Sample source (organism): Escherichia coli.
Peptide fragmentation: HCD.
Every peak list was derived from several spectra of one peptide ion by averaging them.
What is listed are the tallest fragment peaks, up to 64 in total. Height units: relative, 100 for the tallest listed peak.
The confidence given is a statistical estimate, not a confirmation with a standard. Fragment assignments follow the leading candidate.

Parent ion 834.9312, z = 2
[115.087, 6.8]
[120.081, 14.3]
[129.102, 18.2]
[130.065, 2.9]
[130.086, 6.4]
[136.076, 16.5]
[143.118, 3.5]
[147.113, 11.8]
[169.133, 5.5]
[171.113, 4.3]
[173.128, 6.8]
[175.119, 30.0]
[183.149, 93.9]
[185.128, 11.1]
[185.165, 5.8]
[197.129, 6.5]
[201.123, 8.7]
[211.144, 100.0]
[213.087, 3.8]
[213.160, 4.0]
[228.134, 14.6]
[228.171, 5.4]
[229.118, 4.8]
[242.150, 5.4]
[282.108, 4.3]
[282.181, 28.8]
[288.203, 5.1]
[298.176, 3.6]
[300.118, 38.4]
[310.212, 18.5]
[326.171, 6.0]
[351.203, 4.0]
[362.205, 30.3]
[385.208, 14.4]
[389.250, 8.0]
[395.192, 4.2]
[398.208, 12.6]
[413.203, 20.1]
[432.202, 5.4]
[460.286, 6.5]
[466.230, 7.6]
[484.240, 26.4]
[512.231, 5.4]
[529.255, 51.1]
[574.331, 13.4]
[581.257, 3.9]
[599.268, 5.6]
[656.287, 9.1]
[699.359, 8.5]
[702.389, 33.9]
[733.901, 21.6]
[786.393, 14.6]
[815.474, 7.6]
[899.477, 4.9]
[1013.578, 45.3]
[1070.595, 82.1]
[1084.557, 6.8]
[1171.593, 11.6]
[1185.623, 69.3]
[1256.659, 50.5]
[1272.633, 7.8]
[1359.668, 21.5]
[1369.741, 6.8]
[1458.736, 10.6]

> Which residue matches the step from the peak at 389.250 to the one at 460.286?
A difference of 71.036 is observed; it matches alanine (A), residue mass 71.037.

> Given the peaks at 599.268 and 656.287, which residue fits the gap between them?
Spacing 57.019 -> glycine (G), residue mass 57.021.

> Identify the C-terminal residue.
Arginine (R).

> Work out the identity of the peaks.
- 211.144: internal PL
- 183.149: internal PL-CO
- 1070.595: y10
- 1185.623: y11
- 1256.659: y12
- 1013.578: y9
- 300.118: b3
- 702.389: y6
- 175.119: y1
- 282.181: internal PLA
- 484.240: b5
- 733.901: y14²⁺
- 413.203: b4
- 385.208: a4
- 574.331: y5
- 185.128: internal LA
- 656.287: b7
- 389.250: y3
- 466.230: b5-H2O
- 815.474: y7
- 1369.741: y13
- 460.286: y4
- 326.171: internal DPL
- 599.268: b6
- 242.150: internal IQ
- 288.203: y2
- 282.108: b3-H2O
- 395.192: b4-H2O
- 581.257: b6-H2O
- 213.087: internal DP

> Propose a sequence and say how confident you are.
SDPLADGPTIQNATLR
Certainty: 99%
Other possibilities: nothing close

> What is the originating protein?
Tryptophan synthase alpha chain (trpA, P0A877), residues 55 to 70.